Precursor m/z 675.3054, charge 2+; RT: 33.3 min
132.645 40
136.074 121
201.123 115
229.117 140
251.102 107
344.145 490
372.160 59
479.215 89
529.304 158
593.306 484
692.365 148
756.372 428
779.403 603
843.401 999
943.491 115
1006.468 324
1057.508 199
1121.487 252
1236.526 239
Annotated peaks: 593.306 (y5), 756.372 (y6), 843.401 (y7), 1006.468 (y8), 1121.487 (y9), 1236.526 (y10), 229.117 (b2), 344.145 (b3), 779.403 (y7-CH4SO), 201.123 (a2), 251.102 (internal YS), 136.074 (immonium Y)
ID: LDDYSYGTLM(ox)R [confident]
Modifications: oxidation on M10
Elemental formula: C58H88N14O21S
Calculated monoisotopic mass: 1348.5969 Da
Precursor error: -0.5 ppm
Matched intensity: 84%
Bonds covered: 6 of 10
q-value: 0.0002
Protein: RE39629p (Dmel\CG7519, Q9VP29)
Protein positions: 99-109
Residues the ladder does not order: G7-R11

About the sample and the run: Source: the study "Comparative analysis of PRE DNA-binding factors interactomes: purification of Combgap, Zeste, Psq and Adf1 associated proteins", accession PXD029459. This sample is of Drosophila melanogaster origin. Conditions of this sample: strain: S2 cells; material: nuclear extract; extract: immunoprecipitation eluate. The digest was prepared with trypsin. Spectrometer: Orbitrap Fusion Lumos.